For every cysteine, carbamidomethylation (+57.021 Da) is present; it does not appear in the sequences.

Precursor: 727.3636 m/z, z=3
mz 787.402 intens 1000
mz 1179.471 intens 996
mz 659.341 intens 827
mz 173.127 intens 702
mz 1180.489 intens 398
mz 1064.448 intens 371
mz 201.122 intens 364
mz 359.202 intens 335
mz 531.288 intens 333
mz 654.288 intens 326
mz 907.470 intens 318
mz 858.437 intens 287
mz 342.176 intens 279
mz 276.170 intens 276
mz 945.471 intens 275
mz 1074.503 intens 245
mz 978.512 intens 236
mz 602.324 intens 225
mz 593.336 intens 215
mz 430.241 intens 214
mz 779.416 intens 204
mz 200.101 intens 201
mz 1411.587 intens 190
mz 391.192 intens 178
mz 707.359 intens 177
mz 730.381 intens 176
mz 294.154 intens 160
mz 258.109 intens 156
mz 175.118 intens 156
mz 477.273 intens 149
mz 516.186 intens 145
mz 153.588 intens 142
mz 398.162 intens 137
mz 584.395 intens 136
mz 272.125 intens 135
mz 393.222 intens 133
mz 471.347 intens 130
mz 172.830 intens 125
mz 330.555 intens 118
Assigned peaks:
175.118 → y1
359.202 → y3
430.241 → y4
531.288 → y5
602.324 → y6
659.341 → y7
730.381 → y8
787.402 → y9
858.437 → y10
945.471 → y11
1074.503 → y12
201.122 → b2
593.336 → b6
779.416 → b7
907.470 → b8
978.512 → b9
342.176 → y3-17
173.127 → a2
200.101 → int(QA)
258.109 → int(QE)
294.154 → int(VGH)
393.222 → int(VVGH)
ID: TVVGHVWQAQESAGAGATAPSR - 99%
Mass error: -3.7 ppm; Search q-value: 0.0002; Protein: Response regulatory domain-containing protein (NITMOv2_4039, A0A0K2GHJ5); Location: 116-137; Organism: Nitrospira moscoviensis; Precursor neutral mass: 2179.069 Da; Residues the ladder does not order: T1-V2, V3-V6, P20-S21

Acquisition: The specimen is from Nitrospira moscoviensis. Experimental condition: run type: fraction series; strain: M-1; genome: NZ_CP011801.1; material: cells; medium: NOB mineral salts medium with nitrite; setting: membrane bioreactor, steady state; extract: soluble protein fraction, high pH reversed-phase fractionated; fraction: high pH fraction 5. Cleaved with trypsin. The instrument was Q Exactive.